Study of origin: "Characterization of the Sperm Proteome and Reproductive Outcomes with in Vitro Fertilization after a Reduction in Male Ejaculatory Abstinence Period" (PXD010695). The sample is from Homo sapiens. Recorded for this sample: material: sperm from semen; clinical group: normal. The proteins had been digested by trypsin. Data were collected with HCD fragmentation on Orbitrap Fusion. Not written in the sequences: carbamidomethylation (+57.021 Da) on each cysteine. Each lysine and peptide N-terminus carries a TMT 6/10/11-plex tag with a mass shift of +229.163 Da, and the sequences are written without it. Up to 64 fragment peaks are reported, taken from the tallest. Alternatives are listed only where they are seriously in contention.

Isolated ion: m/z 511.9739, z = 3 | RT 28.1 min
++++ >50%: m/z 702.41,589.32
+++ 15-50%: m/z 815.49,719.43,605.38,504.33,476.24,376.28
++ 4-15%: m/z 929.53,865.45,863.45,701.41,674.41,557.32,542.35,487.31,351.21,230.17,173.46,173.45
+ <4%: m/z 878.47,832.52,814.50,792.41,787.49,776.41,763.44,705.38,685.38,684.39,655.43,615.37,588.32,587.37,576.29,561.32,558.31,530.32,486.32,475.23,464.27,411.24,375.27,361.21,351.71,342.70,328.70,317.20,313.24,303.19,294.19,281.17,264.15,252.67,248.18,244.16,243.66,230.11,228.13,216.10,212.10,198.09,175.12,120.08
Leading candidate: MDILINTQK, 0.99
Precursor mass error: -0.2 ppm
Share of listed intensity explained: 80%
Observed mass: 1532.900 Da
Ion assignments: internal-NT-H2O at 198.09, internal-TQ-H2O at 212.10, internal-NT at 216.10, internal-IN at 228.13, internal-TQ at 230.11, whole tag at 230.17, y2-NH3 2+ at 244.16, y2 2+ at 252.67, y3-H2O 2+ at 294.19, y3 2+ at 303.19, y4-H2O 2+ at 351.21, y4-NH3 2+ at 351.71, b1 at 361.21, y1 at 376.28, b2 at 476.24, y2-H2O at 486.32, y2-NH3 at 487.31, y2 at 504.33, a3 at 561.32, y3-H2O at 587.37, b3 at 589.32, y3 at 605.38, a4 at 674.41, y4-H2O at 701.41, b4 at 702.41, y4 at 719.43, a5 at 787.49, y5-H2O at 814.50, b5 at 815.49, y5 at 832.52, b6 at 929.53